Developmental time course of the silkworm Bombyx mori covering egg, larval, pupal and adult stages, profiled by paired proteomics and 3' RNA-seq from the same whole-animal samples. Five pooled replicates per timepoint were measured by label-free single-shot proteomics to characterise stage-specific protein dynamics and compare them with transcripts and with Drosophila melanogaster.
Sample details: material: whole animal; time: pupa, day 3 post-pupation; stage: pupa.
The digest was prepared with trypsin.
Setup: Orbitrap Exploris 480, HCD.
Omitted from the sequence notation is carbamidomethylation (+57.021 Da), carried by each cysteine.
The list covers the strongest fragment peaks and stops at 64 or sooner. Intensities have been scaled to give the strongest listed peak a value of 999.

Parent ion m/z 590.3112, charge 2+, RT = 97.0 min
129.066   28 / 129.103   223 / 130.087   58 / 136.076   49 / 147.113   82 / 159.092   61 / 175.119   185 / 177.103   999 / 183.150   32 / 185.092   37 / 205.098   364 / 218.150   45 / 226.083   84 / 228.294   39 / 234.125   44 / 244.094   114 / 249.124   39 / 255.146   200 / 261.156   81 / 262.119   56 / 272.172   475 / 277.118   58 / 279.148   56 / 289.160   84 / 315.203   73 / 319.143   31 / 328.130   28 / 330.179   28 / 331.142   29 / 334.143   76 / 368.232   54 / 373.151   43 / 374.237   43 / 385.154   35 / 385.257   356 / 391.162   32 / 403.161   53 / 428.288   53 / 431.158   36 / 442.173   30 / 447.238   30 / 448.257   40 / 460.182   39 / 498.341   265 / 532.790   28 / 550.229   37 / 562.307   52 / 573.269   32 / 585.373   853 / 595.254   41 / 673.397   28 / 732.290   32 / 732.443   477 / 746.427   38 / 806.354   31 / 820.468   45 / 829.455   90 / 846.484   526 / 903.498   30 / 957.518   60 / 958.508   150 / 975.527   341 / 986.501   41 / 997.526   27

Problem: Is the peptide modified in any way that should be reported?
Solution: Nope.

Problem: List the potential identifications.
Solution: GFENFSILPR - confident, 99%

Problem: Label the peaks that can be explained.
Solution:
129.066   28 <?> / 129.103   223 <?> / 130.087   58 <?> / 136.076   49 <?> / 147.113   82 <?> / 159.092   61 <?> / 175.119   185 <y1> / 177.103   999 <a2> / 183.150   32 <?> / 185.092   37 <?> / 205.098   364 <b2> / 218.150   45 <?> / 226.083   84 <int. EN-H2O> / 228.294   39 <?> / 234.125   44 <int. NF-CO> / 244.094   114 <int. EN> / 249.124   39 <int. FE-CO> / 255.146   200 <y2-NH3> / 261.156   81 <?> / 262.119   56 <int. NF> / 272.172   475 <y2> / 277.118   58 <int. FE> / 279.148   56 <?> / 289.160   84 <?> / 315.203   73 <?> / 319.143   31 <?> / 328.130   28 <?> / 330.179   28 <?> / 331.142   29 <?> / 334.143   76 <b3> / 368.232   54 <y3-NH3> / 373.151   43 <int. FEN-H2O> / 374.237   43 <?> / 385.154   35 <?> / 385.257   356 <y3> / 391.162   32 <int. FEN> / 403.161   53 <?> / 428.288   53 <?> / 431.158   36 <b4-NH3> / 442.173   30 <?> / 447.238   30 <?> / 448.257   40 <?> / 460.182   39 <?> / 498.341   265 <y4> / 532.790   28 <?> / 550.229   37 <?> / 562.307   52 <?> / 573.269   32 <?> / 585.373   853 <y5> / 595.254   41 <b5> / 673.397   28 <?> / 732.290   32 <?> / 732.443   477 <y6> / 746.427   38 <?> / 806.354   31 <?> / 820.468   45 <?> / 829.455   90 <y7-NH3> / 846.484   526 <y7> / 903.498   30 <?> / 957.518   60 <y8-H2O> / 958.508   150 <y8-NH3> / 975.527   341 <y8> / 986.501   41 <?> / 997.526   27 <?>

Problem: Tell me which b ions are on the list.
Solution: b2, b3 and b5.